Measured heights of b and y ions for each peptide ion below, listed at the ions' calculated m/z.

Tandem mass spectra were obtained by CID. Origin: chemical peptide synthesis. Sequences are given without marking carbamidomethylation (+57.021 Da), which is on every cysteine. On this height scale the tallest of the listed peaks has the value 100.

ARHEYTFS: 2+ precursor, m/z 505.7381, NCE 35
228.146 4 b2
253.118 22 y2
329.159 4 b5++
354.166 6 y3
365.204 8 b3
379.683 34 b6++
453.217 100 b7++
470.220 2 y7++
494.247 15 b4
517.229 3 y4
657.310 29 b5
758.358 41 b6
783.331 4 y6
905.426 4 b7

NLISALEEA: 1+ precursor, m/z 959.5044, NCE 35
341.218 5 b3
348.140 1 y3
428.250 2 b4
461.224 2 y4
499.287 12 b5
532.261 5 y5
612.372 34 b6
619.293 18 y6
732.377 8 y7
741.414 43 b7
870.457 100 b8

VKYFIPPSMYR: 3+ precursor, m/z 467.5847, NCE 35
228.171 2 b2
326.197 15 b5++
327.157 2 y5++
374.723 18 b6++
375.684 100 y6++
423.250 3 b7++
432.226 2 y7++
538.302 2 b4
556.255 3 y4
587.292 4 y9++
651.386 62 b5
653.308 19 y5
750.360 9 y6

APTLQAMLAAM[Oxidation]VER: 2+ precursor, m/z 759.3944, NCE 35
270.145 5 b3
304.162 8 y2
383.229 11 b4
403.230 14 y3
468.736 3 y8++
504.254 2 y9++
511.287 25 b5
550.265 32 y4
568.284 3 y10++
582.325 19 b6
621.302 74 y5
624.826 59 y11++
675.349 7 y12++
692.340 100 y6
713.365 30 b7
723.876 27 y13++
805.424 57 y7
826.449 32 b8
897.486 38 b9
936.464 73 y8
968.523 19 b10
1007.501 89 y9
1115.559 10 b11
1135.560 54 y10
1214.627 9 b12
1248.644 13 y11
1343.670 11 b13
1349.692 8 y12

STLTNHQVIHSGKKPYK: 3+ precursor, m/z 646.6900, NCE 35
189.087 1 b2
302.171 3 b3
310.176 1 y2
403.219 7 b4
404.240 12 y7++
407.229 17 y3
441.227 4 b8++
472.769 19 y8++
497.769 4 b9++
517.262 6 b5
529.311 12 y9++
535.324 14 y4
566.299 38 b10++
578.846 77 y10++
609.815 19 b11++
638.326 88 b12++
654.321 4 b6
663.419 4 y5
702.373 39 b13++
711.404 38 y12++
720.440 17 y6
766.421 30 b14++
768.426 38 y13++
782.379 3 b7
807.472 35 y7
814.947 3 b15++
818.950 100 y14++
875.492 75 y15++
881.448 16 b8
896.479 71 b16++
926.015 1 y16++
944.531 16 y8
994.532 28 b9
1057.615 3 y9
1131.591 4 b10

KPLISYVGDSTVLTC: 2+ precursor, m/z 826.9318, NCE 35
280.096 38 y2
339.239 10 b3
393.180 29 y3
401.247 3 b7++
429.758 1 b8++
452.323 14 b4
487.271 5 b9++
492.249 7 y4
530.787 3 b10++
539.355 8 b5
581.311 8 b11++
593.296 7 y5
630.845 11 b12++
680.328 22 y6
687.387 26 b13++
702.419 18 b6
737.911 72 b14++
795.355 49 y7
801.487 53 b7
852.377 20 y8
858.508 8 b8
951.445 17 y9
973.535 24 b9
1060.567 18 b10
1114.509 10 y10
1161.615 19 b11
1201.541 9 y11
1260.683 91 b12
1314.625 4 y12
1373.767 100 b13
1427.709 3 y13
1474.815 38 b14
1524.761 1 y14

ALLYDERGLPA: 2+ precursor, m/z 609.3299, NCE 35
185.128 2 b2
187.108 22 y2
298.213 2 b3
300.192 2 y3
357.213 1 y4
459.738 1 b8++
461.276 2 b4
513.314 2 y5
516.280 8 b9++
517.269 13 y9++
564.806 16 b10++
573.811 8 y10++
576.303 5 b5
642.357 4 y6
705.345 1 b6
757.384 8 y7
861.446 3 b7
918.468 2 b8
920.447 10 y8
1031.552 100 b9
1033.531 10 y9

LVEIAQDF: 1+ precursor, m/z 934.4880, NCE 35
342.202 16 b3
409.172 14 y3
455.286 20 b4
480.209 20 y4
526.324 38 b5
593.293 25 y5
654.382 48 b6
722.336 21 y6
769.409 100 b7

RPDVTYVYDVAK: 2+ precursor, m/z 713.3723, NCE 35
218.150 9 y2
254.161 20 b2
317.218 27 y3
369.188 22 b3
416.222 7 b7++
432.245 7 y4
468.257 7 b4
497.753 4 b8++
555.267 20 b9++
569.304 4 b5
595.309 16 y5
604.801 4 b10++
635.322 4 y11++
640.320 4 b11++
694.377 9 y6
732.367 20 b6
831.436 40 b7
958.488 7 y8
994.499 16 b8
1057.556 44 y9
1109.526 100 b9
1172.583 22 y10
1208.595 40 b10
1269.636 7 y11
1279.632 42 b11